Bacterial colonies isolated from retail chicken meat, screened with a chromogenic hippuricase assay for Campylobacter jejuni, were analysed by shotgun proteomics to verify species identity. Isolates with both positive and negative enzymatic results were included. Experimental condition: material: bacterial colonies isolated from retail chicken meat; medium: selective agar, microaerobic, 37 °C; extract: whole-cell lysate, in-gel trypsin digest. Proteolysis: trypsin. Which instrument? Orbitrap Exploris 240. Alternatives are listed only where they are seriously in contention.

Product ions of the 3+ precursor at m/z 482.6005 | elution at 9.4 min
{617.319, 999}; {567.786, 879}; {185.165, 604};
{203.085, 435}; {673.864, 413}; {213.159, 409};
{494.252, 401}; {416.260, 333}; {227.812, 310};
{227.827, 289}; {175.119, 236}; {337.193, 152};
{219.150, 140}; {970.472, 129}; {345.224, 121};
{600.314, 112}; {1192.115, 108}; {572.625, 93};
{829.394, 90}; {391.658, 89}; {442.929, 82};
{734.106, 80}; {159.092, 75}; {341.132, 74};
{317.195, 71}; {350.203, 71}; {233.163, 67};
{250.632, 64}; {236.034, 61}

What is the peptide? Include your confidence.
VLVFAAGDRAEAAR
Probability correct: 0.99

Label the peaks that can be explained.
y1	175.119
a2	185.165
b2	213.159
y3	317.195
y6^2	337.193
y10^2	494.252
y11^2	567.786
y12^2	617.319
y13^2	673.864
y10-NH3	970.472

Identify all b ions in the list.
b2.

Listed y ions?
y1, y3, y6, y10, y11, y12 and y13.